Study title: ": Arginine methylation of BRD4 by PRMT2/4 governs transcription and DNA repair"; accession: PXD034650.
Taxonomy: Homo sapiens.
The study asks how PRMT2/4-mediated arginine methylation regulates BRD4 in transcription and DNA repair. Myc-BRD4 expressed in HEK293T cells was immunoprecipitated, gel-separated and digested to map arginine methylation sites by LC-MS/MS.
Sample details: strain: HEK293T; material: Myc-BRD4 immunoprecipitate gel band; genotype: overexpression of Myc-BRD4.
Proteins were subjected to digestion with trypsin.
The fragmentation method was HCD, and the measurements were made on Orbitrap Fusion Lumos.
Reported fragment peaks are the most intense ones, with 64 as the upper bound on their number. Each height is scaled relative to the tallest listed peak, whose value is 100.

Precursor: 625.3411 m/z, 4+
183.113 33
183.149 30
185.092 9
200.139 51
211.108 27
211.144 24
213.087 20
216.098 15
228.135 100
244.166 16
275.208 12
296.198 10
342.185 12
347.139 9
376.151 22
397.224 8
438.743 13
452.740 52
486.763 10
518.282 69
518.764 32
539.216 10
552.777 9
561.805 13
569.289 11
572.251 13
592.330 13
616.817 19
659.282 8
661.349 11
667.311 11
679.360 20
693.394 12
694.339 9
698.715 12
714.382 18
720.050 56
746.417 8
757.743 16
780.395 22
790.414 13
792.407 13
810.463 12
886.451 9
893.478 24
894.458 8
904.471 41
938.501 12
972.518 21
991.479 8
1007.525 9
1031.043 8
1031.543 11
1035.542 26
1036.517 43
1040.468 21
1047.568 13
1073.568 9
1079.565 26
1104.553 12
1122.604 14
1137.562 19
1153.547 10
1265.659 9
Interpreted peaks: y2 +KK (275.208), y6 (693.394), y9 +PMD (1036.517), y9(2+) (518.764), y10 +T (1137.562), y10(2+) (569.289), y11 +K (1265.659), y13(2+) +II (746.417), y14(2+) +K (810.463), y17(2+) +DYY (1031.043), y18(2+) +P (1079.565), y18(3+) (720.050), y19(3+) +L (757.743), b2 +LN (228.135), b8 (1007.525), y7-H2O (790.414), y9-CH4SO (972.518), y9-CH4SO(2+) (486.763), y10-CH4SO (1073.568), y18-CH4SO(2+) (1047.568), b2-NH3 (211.108), a2 (200.139), PDY internal (376.151), PDYY internal (539.216), PDYYK internal (667.311), PDYYKI internal (780.395), y17(2+) iso1 (1031.543)
Sequence: LNLPDYYKIIKTPMDM[+15.9949]GTIKK (confidence 98%)
Elemental formula: C114H188N26O32S2; Theoretical neutral mass: 2497.3324 Da; Share of listed intensity explained: 47%; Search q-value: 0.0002; Neutral mass: 2497.335 Da; Residues the ladder does not order: L1-N2, D5-Y7, P13-D15, M16-I19